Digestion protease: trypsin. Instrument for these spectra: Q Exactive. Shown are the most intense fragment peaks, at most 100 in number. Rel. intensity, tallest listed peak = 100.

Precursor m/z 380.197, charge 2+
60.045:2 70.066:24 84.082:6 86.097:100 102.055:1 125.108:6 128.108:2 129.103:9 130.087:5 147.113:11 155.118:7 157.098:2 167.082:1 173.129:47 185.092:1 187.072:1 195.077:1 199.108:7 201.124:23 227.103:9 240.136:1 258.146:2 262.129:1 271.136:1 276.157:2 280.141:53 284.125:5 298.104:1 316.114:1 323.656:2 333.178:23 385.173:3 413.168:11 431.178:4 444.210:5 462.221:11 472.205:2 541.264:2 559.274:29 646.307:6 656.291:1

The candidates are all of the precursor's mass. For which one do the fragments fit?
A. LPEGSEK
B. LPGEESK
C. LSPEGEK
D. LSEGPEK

C. b and y ions matched: 4 for A, 3 for B, 9 for C and 7 for D.

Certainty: 0.99
Marked peaks:
60.05: Imm-S
70.07: Imm-P
84.08: Imm-K-NH3
86.10: Imm-L/I
102.06: Imm-E
129.10: y1-H2O
130.09: y1-NH3
147.11: y1
157.10: internal SP-CO
167.08: internal SP-H2O
173.13: a2
185.09: internal SP
187.07: internal EG
199.11: internal PE-CO
201.12: b2
227.10: internal PE
258.15: y2-H2O
271.14: y5-H2O++
276.16: y2
280.14: y5++
284.13: internal PEG
298.10: internal EGE-H2O
316.11: internal EGE
323.66: y6++
333.18: y3
413.17: internal PEGE
444.21: y4-H2O
462.22: y4
541.26: y5-H2O
559.27: y5
646.31: y6